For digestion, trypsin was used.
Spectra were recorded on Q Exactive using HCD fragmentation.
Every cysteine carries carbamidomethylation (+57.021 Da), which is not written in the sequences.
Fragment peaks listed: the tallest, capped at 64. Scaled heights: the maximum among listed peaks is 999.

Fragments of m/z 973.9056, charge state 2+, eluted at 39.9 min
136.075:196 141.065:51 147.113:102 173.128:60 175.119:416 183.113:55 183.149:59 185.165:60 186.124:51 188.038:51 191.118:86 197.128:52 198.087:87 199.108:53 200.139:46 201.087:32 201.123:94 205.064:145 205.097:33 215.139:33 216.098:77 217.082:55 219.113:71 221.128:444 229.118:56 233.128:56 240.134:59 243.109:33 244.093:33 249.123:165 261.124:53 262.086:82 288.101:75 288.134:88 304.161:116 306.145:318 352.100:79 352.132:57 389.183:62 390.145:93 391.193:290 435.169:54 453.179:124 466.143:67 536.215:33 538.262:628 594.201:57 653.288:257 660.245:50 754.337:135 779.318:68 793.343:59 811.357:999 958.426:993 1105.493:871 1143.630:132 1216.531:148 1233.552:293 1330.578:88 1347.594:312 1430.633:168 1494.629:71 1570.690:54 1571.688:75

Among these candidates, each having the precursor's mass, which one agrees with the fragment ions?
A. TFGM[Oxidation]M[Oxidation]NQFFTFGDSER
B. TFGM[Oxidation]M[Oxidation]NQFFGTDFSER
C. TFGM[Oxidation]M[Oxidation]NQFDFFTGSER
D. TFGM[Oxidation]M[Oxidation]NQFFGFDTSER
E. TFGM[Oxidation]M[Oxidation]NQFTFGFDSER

TFGM[Oxidation]M[Oxidation]NQFFGTDFSER, listed as B. b and y ions with a match: 12 for A, 15 for B, 11 for C, 13 for D and 12 for E.

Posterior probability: 99%
Assigned peaks: 175.12 y1, 304.16 y2, 391.19 y3, 538.26 y4, 653.29 y5, 754.34 y6, 811.36 y7, 958.43 y8, 1105.49 y9, 1233.55 y10, 1347.59 y11, 1494.63 y12, 249.12 b2, 306.15 b3, 453.18 b4, 793.34 y7-H2O, 1216.53 y10-NH3, 1330.58 y11-NH3, 1430.63 y12-CH4SO, 288.13 b3-H2O, 389.18 b4-CH4SO, 435.17 b4-H2O, 536.22 b5-CH4SO, 221.13 a2, 205.06 internal GM[Oxidation], 205.10 internal FG, 217.08 internal TD, 243.11 internal NQ, 262.09 internal M[Oxidation]N, 352.10 internal GM[Oxidation]M[Oxidation], 352.13 internal FGM[Oxidation], 390.15 internal M[Oxidation]NQ, 466.14 internal GM[Oxidation]M[Oxidation]N